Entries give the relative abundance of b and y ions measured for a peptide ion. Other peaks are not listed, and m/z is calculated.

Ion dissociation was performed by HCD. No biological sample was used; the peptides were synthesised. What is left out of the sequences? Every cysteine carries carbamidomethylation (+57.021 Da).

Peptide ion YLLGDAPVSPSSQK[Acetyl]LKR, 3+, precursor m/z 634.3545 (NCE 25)
277.1547 / 25 (b2)
390.2387 / 3 (b3)
493.2931 / 2 (y8^2)
536.8091 / 2 (y9^2)
633.3243 / 1 (b6)
634.8697 / 28 (y11^2)
670.3882 / 16 (y12^2)
727.9017 / 10 (y13^2)
756.4125 / 56 (y14^2)
812.9545 / 100 (y15^2)
869.4965 / 5 (y16^2)
985.5789 / 4 (y8)
1072.6110 / 3 (y9)

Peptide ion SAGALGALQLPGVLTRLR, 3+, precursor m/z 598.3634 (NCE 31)
159.0764 / 9 (b2)
175.1190 / 2 (y1)
216.0979 / 20 (b3)
287.1350 / 17 (b4)
400.2191 / 4 (b5)
456.2929 / 8 (y8^2)
512.8349 / 5 (y9^2)
576.8642 / 11 (y10^2)
633.4062 / 17 (y11^2)
668.9248 / 15 (y12^2)
697.4355 / 100 (y13^2)
753.9775 / 45 (y14^2)
789.4961 / 7 (y15^2)
818.0068 / 37 (y16^2)
853.5254 / 1 (y17^2)
911.5785 / 6 (y8)

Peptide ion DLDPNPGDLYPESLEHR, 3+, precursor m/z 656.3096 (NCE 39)
175.1190 / 29 (y1)
229.1183 / 22 (b2)
312.1779 / 24 (y2)
344.1452 / 6 (b3)
434.2196 / 11 (y7^2)
441.2205 / 6 (y3)
554.3045 / 7 (y4)
641.3365 / 32 (y5)
770.3792 / 13 (y6)
867.4319 / 100 (y7)
1030.4952 / 19 (y8)
1143.5793 / 11 (y9)
1258.6062 / 2 (y10)
1315.6277 / 5 (y11)
1412.6804 / 11 (y12)

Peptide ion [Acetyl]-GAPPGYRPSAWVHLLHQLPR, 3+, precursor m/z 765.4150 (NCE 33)
171.0764 / 5 (b2)
175.1190 / 9 (y1)
268.1292 / 9 (b3)
272.1717 / 22 (y2)
325.6903 / 11 (y5^2)
382.2323 / 3 (y6^2)
385.2558 / 12 (y3)
438.7743 / 11 (y7^2)
507.3038 / 45 (y8^2)
513.3143 / 26 (y4)
591.7881 / 2 (b11^2)
641.3224 / 2 (b12^2)
650.3733 / 86 (y5)
709.8518 / 57 (b13^2)
741.3679 / 3 (b7)
763.4573 / 100 (y6)
822.9359 / 11 (b15^2)
876.5414 / 69 (y7)
891.4653 / 5 (b16^2)
955.4946 / 7 (b17^2)
965.5316 / 7 (y16^2)
996.4897 / 19 (b10)
1012.0367 / 4 (b18^2)
1013.6003 / 39 (y8)
1014.0579 / 70 (y17^2)
1062.5844 / 19 (y18^2)
1182.5691 / 28 (b11)
1281.6375 / 60 (b12)
1418.6964 / 5 (b13)

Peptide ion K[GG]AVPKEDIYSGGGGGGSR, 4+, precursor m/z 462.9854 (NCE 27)
160.0899 / 4 (y3^2)
175.1190 / 5 (y1)
188.6006 / 21 (y4^2)
207.1290 / 1 (b3^2)
217.1113 / 38 (y5^2)
245.6221 / 35 (y6^2)
262.1510 / 14 (y2)
274.1328 / 18 (y7^2)
302.6435 / 8 (y8^2)
314.1823 / 23 (b2)
319.1725 / 58 (y3)
346.1595 / 8 (y9^2)
376.1939 / 100 (y4)
384.2242 / 2 (b6^2)
386.8766 / 2 (b9^3)
413.2507 / 97 (b3)
415.8873 / 2 (b10^3)
427.6912 / 2 (y10^2)
433.2154 / 83 (y5)
434.8945 / 2 (b11^3)
441.7376 / 25 (b7^2)
453.9016 / 3 (b12^3)
472.9088 / 2 (b13^3)
490.2368 / 59 (y6)
498.2797 / 48 (b8^2)
510.3035 / 2 (b4)
547.2583 / 48 (y7)
579.8113 / 18 (b9^2)
604.2798 / 54 (y8)
623.3273 / 8 (b10^2)
651.8381 / 14 (b11^2)
680.3488 / 13 (b12^2)
691.3118 / 37 (y9)
708.8595 / 6 (b13^2)
718.8419 / 3 (y15^2)
767.4410 / 2 (b6)
854.3751 / 3 (y10)
882.4680 / 10 (b7)
995.5520 / 11 (b8)
1158.6154 / 2 (b9)

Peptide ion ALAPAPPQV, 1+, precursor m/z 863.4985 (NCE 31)
185.1284 / 1 (b2)
246.1448 / 1 (y2)
256.1656 / 2 (b3)
343.1976 / 10 (y3)
353.2183 / 3 (b4)
424.2554 / 2 (b5)
440.2504 / 100 (y4)
511.2875 / 2 (y5)
521.3082 / 2 (b6)
608.3402 / 7 (y6)
679.3774 / 3 (y7)

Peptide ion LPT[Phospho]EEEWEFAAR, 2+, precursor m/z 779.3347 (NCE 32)
175.1190 / 12 (y1)
211.1441 / 16 (b2)
317.1932 / 14 (y3)
392.1581 / 7 (b3)
464.2616 / 23 (y4)
521.2007 / 6 (b4)
593.3042 / 31 (y5)
722.7927 / 29 (y11^2)
779.3835 / 100 (y6)
908.4261 / 36 (y7)
1037.4686 / 37 (y8)
1166.5112 / 30 (y9)

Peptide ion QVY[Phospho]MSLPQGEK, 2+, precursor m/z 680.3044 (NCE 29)
147.1128 / 8 (y1)
228.1343 / 10 (b2)
333.1768 / 13 (y3)
461.2354 / 4 (y4)
471.1639 / 4 (b3)
558.2882 / 100 (y5)
616.2751 / 4 (y10^2)
758.4043 / 31 (y7)
889.4448 / 18 (y8)
1132.4745 / 33 (y9)
1231.5428 / 1 (y10)

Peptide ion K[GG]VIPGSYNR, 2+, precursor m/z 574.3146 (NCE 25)
342.2136 / 14 (b2)
403.7114 / 2 (y7^2)
455.2976 / 56 (b3)
596.2787 / 3 (y5)
693.3315 / 100 (y6)
806.4155 / 34 (y7)
905.4839 / 3 (y8)

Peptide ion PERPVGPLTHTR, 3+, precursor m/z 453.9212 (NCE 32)
175.1190 / 17 (y1)
207.1164 / 9 (y3^2)
227.1026 / 3 (b2)
240.6319 / 4 (b4^2)
257.6403 / 11 (y4^2)
276.1666 / 16 (y2)
290.1661 / 1 (b5^2)
314.1823 / 3 (y5^2)
318.6768 / 6 (b6^2)
362.7086 / 22 (y6^2)
367.2032 / 3 (b7^2)
383.2037 / 57 (b3)
391.2194 / 18 (y7^2)
413.2256 / 29 (y3)
474.2691 / 2 (b9^2)
480.2565 / 21 (b4)
489.2800 / 1 (y9^2)
514.2732 / 75 (y4)
579.3250 / 21 (b5)
627.3573 / 38 (y5)
636.3464 / 100 (b6)
724.4100 / 18 (y6)
781.4315 / 35 (y7)
846.4832 / 5 (b8)
880.4999 / 2 (y8)
947.5309 / 2 (b9)
977.5527 / 1 (y9)

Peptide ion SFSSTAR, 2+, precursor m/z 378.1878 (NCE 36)
175.1190 / 52 (y1)
235.1077 / 9 (b2)
246.1561 / 8 (y2)
347.2037 / 8 (y3)
434.2358 / 23 (y4)
521.2678 / 100 (y5)
668.3362 / 5 (y6)